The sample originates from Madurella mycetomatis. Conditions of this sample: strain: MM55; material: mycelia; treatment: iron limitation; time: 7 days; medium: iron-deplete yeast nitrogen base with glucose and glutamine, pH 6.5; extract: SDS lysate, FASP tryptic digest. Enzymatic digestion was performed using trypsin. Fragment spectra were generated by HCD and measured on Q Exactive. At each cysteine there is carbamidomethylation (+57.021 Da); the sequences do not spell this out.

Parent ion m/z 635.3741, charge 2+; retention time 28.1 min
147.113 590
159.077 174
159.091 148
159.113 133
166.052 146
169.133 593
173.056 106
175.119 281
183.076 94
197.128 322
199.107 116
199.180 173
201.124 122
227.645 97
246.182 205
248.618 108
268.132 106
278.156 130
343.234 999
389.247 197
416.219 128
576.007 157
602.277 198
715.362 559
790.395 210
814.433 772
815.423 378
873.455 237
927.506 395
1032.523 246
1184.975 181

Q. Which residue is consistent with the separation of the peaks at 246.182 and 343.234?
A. Difference 97.052, in line with proline (P) (residue mass 97.053).

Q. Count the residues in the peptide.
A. The peptide has 12 residues.

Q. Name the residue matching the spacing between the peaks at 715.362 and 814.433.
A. They sit 99.071 apart, and that matches valine (V) (residue mass 99.068).

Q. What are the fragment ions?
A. 147.113 is y1 +K | 246.182 is y2 +V | 343.234 is y3 +P | 602.277 is b6 | 715.362 is b7 +I | 814.433 is b8 +V | 927.506 is b9 +I | 159.077 is internal GT | 169.133 is internal PV-CO | 197.128 is internal PV

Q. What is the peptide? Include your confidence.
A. KGTGEEIVIPVK
Confidence: 99%
Next best: none

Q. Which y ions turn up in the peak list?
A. y1, y2 and y3.